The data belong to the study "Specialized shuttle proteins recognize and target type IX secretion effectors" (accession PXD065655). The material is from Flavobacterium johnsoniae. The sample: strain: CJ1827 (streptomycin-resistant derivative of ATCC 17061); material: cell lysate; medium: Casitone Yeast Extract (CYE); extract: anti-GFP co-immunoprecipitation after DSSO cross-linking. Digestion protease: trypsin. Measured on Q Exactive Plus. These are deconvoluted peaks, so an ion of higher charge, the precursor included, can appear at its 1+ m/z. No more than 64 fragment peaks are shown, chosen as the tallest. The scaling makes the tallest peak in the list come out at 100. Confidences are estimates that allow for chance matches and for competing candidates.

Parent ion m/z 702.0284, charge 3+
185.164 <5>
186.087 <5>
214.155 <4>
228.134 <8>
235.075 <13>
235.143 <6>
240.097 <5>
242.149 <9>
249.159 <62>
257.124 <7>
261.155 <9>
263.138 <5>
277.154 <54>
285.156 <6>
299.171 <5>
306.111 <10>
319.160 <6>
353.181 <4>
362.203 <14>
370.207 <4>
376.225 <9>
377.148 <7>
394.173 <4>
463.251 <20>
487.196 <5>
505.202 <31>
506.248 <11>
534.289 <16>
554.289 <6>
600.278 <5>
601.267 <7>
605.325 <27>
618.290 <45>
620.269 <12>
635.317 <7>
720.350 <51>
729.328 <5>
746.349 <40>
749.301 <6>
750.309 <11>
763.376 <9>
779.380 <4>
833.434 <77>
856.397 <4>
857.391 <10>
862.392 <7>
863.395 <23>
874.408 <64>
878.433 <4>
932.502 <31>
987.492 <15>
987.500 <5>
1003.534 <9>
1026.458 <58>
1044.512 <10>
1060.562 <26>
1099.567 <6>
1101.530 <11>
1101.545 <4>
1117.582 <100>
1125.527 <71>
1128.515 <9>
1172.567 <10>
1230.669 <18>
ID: M[+15.9949]SAAQLQQIGGAVLDAATTNK, probability 99%
Mods: oxidation on M1
Calculated monoisotopic mass: 2103.0630 Da
Explained intensity: 64%
Backbone bonds with an ion: 18 of 20
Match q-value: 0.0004
Organism: Flavobacterium johnsoniae
Residues the ladder does not order: M1-S2, N20-K21
Interpreted peaks: y2+ 261.155, y3+ 362.203, y4+ 463.251, y5+ 534.289, y6+ 605.325, y7+ 720.350, y8+ 833.434, y9+ 932.502, y10+ 1003.534, y11+ 1060.562, y12+ 1117.582, y13+ 1230.669, b2+ 235.075, b3+ 306.111, b4+ 377.148, b5+ 505.202, b6+ 618.290, b7+ 746.349, b8+ 874.408, b9+ 987.492, b10+ 1044.512, b11+ 1101.530, b12+ 1172.567, y12-H2O+ 1099.567, b5-H2O+ 487.196, b6-CH4SO+ 554.289, b6-H2O+ 600.278, b6-NH3+ 601.267, b7-NH3+ 729.328, b8-H2O+ 856.397, internal GGA 186.087, internal QL-CO 214.155, internal IGG 228.134, internal QL 242.149, internal QQ 257.124, internal GGAV 285.156, internal QIG 299.171, internal QLQ 370.207